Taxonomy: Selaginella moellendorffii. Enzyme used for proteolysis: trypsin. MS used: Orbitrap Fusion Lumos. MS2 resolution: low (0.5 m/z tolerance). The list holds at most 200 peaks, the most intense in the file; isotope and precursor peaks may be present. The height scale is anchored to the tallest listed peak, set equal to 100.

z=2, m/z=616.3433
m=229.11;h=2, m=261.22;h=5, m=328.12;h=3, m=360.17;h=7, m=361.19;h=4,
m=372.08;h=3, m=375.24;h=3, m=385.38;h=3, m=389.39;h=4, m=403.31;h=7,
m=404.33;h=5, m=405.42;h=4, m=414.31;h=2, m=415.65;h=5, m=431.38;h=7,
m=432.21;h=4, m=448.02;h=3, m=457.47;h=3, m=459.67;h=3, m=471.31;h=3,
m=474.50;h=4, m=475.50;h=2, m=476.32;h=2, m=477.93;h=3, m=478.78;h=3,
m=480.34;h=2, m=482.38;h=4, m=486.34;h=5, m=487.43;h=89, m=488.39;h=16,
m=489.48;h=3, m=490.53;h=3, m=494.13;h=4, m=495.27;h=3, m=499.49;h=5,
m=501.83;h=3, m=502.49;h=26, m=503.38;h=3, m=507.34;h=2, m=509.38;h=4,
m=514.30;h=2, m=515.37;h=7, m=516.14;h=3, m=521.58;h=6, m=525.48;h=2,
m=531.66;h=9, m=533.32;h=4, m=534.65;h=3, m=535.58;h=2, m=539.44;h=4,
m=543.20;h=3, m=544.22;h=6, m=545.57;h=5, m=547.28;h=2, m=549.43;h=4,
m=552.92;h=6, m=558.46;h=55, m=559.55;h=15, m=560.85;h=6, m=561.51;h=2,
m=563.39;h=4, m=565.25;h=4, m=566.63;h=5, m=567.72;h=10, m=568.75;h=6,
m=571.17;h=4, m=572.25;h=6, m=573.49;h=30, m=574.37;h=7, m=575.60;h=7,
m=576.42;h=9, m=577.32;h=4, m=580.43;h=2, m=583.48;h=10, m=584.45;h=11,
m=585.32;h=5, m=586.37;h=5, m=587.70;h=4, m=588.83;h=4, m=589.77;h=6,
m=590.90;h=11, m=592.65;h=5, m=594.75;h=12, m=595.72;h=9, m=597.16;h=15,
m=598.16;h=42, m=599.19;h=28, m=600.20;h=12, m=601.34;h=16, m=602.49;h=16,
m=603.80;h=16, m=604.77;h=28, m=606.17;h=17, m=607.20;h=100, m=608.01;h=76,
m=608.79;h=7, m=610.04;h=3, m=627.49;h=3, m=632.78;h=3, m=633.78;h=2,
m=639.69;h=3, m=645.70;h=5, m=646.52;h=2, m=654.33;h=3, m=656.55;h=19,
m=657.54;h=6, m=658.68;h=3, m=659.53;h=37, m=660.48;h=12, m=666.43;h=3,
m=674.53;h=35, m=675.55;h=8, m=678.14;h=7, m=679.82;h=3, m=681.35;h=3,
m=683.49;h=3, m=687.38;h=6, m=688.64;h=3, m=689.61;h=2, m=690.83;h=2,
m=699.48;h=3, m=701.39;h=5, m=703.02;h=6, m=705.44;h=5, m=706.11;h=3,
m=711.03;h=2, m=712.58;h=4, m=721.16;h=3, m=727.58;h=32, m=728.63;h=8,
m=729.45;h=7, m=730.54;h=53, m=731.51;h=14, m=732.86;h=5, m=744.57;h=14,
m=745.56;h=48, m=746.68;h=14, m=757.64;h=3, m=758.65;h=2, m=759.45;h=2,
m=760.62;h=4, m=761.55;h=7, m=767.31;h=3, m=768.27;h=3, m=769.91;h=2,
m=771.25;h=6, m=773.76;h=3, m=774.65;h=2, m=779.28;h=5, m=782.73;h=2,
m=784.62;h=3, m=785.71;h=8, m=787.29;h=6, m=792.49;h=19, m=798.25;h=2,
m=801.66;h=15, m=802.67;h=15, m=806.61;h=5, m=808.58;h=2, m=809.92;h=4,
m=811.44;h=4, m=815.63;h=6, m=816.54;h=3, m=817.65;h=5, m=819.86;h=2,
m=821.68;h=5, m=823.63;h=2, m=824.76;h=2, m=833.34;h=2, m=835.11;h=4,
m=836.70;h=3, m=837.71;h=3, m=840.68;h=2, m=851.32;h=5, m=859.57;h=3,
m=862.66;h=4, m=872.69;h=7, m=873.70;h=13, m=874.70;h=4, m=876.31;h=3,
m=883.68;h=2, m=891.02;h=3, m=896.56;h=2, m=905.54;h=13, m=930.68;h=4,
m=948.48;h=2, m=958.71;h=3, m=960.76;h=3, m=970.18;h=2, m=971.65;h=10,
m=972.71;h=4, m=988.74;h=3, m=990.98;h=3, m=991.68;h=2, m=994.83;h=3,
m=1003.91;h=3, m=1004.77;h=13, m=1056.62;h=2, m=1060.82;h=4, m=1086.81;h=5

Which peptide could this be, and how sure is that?
IFVAAATAPQSR
How sure: firm, 99%

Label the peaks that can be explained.
b4 431.38, a5 474.50, y4 487.43, y4 isotope 488.39, b5 502.49, b5 isotope 503.38, y5 558.46, y5 isotope 559.55, b6 573.49, b6 isotope 574.37, parent-H2O 2+ 607.20, b7-H2O 656.55, b7-H2O isotope 657.54, y6 659.53, y6 isotope 660.48, b7 674.53, b7 isotope 675.55, b8-H2O 727.58, b8-H2O isotope 728.63, y7 730.54, y7 isotope 731.51, b8 745.56, b8 isotope 746.68, y8 801.66, y10 971.65, y10 isotope 972.71